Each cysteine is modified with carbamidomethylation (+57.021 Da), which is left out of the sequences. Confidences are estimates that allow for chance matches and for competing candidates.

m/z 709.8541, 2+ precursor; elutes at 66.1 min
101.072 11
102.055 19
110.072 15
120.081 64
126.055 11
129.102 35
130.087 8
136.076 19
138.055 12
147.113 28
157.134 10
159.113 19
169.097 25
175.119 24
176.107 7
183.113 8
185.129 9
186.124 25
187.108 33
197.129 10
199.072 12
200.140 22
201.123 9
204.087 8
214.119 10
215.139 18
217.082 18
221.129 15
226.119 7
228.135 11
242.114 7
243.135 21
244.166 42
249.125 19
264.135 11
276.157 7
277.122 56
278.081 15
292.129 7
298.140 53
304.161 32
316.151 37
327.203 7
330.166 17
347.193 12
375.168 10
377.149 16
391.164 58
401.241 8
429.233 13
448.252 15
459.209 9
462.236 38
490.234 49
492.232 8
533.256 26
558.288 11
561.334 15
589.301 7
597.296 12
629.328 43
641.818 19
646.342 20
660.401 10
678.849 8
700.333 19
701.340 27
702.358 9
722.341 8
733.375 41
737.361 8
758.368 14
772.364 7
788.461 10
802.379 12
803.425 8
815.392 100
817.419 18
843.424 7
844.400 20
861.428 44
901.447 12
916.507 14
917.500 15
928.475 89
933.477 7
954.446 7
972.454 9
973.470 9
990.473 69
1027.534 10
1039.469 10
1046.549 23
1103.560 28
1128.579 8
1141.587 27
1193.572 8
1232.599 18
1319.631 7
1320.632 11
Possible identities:
1. VSELEQSLADAEK (0.99)
Modified residues: none; Formula: C59H99N15O25; Calculated mass: 1417.6937 Da; Mass error: -0.0 ppm; Explained intensity: 33%; Cleavages seen: 11 of 12; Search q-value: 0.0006; Protein match: Uncharacterized protein (WBGene00098950, A0A2A6C017); Position in protein: 721-733; Species: Pristionchus pacificus; Observed mass: 1417.694 Da
Peak identities: imm. Q at 101.072; imm. E at 102.055; y1-H2O at 129.102; y1-NH3 at 130.087; y1 at 147.113; a2 at 159.113; b2-H2O at 169.097; b2 at 187.108; y2 at 276.157; b3-H2O at 298.140; b3 at 316.151; y3-NH3 at 330.166; y3 at 347.193; a4 at 401.241; b4 at 429.233; internal-SELE at 459.209; y5 at 533.256; y6 at 646.342; precursor-NH3^2 at 701.340; y7 at 733.375; y8-H2O at 843.424; y8-NH3 at 844.400; y8 at 861.428; y9-H2O at 972.454; y9 at 990.473; y10 at 1103.560; y11 at 1232.599; y12 at 1319.631; y12 M+1 at 1320.632

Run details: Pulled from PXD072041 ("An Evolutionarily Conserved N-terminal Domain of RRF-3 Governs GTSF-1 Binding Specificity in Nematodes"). Species listed for the study: Caenorhabditis briggsae and Pristionchus pacificus. Gravid adult lysate immunoprecipitation; short SDS-PAGE run, in-gel trypsin digestion, StageTip desalting; nano-LC C18 94 min gradient on Q Exactive Plus, top 10 data-dependent acquisition, label-free quantification with MaxQuant. The sample: material: whole animals (gravid adults); genotype: wild type; treatment: IgG control (rabbit IgG); time: adult; extract: immunoprecipitation. The sample was digested using trypsin. Mass spectrometer: Q Exactive Plus. Fragmentation method: HCD.